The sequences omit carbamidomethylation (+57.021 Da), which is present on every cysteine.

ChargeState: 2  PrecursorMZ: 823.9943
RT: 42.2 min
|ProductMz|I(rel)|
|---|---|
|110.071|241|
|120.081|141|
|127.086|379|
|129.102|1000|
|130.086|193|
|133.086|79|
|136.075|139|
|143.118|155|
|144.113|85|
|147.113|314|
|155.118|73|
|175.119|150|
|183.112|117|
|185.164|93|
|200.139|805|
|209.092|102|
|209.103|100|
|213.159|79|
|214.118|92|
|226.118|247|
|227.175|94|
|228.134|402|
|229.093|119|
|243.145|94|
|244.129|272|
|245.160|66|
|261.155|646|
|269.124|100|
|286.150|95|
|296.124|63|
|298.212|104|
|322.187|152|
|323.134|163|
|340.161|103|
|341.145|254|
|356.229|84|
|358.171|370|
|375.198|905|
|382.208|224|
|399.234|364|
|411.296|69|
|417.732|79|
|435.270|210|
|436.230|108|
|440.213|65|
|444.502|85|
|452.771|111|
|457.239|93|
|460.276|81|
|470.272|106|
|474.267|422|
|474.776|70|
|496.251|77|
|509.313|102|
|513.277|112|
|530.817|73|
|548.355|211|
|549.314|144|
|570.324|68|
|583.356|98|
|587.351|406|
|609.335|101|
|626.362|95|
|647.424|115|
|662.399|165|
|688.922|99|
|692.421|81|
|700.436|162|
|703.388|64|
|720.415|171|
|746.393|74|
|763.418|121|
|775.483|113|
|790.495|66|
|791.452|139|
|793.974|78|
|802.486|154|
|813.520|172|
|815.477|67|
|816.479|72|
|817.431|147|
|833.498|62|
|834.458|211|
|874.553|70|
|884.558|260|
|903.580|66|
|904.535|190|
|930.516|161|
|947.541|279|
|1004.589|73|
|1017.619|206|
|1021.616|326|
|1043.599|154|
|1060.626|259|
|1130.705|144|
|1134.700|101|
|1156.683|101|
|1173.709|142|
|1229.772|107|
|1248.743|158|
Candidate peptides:
1. [Carbamyl]-NLKNLHALILVNNK, firm
Elemental formula: C73H127N23O20
Error: +6.8 ppm
Backbone bonds with an ion: 12 of 13
Taxon: Homo sapiens
Precursor neutral mass: 1645.974 Da
Peak assignments:
110.071,H immonium
129.102,y1-18
130.086,y1-17
147.113,y1
185.164,internal-LV-28
200.139,internal-NL-28
209.103,internal-HA
213.159,internal-LV
214.118,internal-VN
227.175,internal-LI
228.134,internal-NL
229.093,internal-NN
243.145,a2
244.129,y2-17
261.155,y2
298.212,internal-ALI
322.187,internal-LHA
356.229,internal-LKN
358.171,y3-17
375.198,y3
382.208,b3-17
399.234,b3
411.296,internal-ALIL
417.732,b7(2+)
435.270,internal-LHAL
436.230,internal-NLHA
457.239,y4-17
474.267,y4
496.251,b4-17
513.277,b4
530.817,b9(2+)
570.324,y5-17
587.351,y5
609.335,b5-17
626.362,b5
688.922,y12(2+)
700.436,y6
746.393,b6-17
763.418,b6
813.520,y7
815.477,precursor-17(2+)
817.431,b7-17
834.458,b7
884.558,y8
930.516,b8-17
947.541,b8
1004.589,y9-17
1021.616,y9
1043.599,b9-17
1060.626,b9
1134.700,y10
1156.683,b10-17
1173.709,b10
1248.743,y11

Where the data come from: The origin of the sample is Homo sapiens. Sample conditions: clinical group: histologically normal; time: adult; material: adrenal gland; extract: SDS-PAGE gel protein fractionation; method: gel fractionation, LTQ Orbitrap Velos; fraction: 03. Enzymatic digestion was performed using trypsin. The data were collected using HCD fragmentation.